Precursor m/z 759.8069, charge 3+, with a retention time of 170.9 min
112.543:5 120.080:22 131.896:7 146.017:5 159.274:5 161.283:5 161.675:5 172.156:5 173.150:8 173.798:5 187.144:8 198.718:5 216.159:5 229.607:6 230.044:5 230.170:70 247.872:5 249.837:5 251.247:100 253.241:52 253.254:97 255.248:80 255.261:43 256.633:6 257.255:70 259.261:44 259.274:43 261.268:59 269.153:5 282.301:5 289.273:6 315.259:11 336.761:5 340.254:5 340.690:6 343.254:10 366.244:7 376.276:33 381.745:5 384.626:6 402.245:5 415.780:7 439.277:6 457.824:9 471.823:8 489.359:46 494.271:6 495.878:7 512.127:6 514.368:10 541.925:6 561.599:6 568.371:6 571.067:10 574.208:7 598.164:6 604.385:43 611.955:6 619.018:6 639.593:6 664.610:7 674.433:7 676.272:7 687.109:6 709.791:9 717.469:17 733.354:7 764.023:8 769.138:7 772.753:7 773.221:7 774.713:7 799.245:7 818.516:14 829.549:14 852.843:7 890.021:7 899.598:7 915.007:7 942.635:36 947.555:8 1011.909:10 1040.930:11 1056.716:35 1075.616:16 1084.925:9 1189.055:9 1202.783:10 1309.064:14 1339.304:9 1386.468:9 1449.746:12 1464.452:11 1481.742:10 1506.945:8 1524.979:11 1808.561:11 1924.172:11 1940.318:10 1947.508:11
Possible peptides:
1. [TMT6plex]-LK[TMT6plex]ELIFQETLDLK[TMT6plex] (confident)
Elemental formula: C98[13C]12H184N19[15N]3O28
Theoretical neutral mass: 2276.3964 Da
Backbone bonds with an ion: 10 of 12
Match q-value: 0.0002
Order taken from the database: K2-E3, I5-F6
Fragment ions: imm. F at 120.080; tag ion at 230.170; a1 at 315.259; b1 at 343.254; y1 at 376.276; b4²⁺ at 471.823; y2 at 489.359; y3 at 604.385; y4 at 717.469; y5 at 818.516; b3 at 829.549; b4 at 942.635; y6 at 947.555; y7 at 1075.616; b6 at 1202.783

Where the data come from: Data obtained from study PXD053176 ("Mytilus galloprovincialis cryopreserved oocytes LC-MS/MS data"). organism=Mytilus galloprovincialis. The sample: material: oocytes; multiplexed conditions: seawater control, DMSO 1.5 M, ethylene glycol 1.5 M, each cryoprotectant with flash freezing or monitored slow freezing; fraction: 7. Peptides were generated by digestion with trypsin. The data come from LTQ Orbitrap Elite.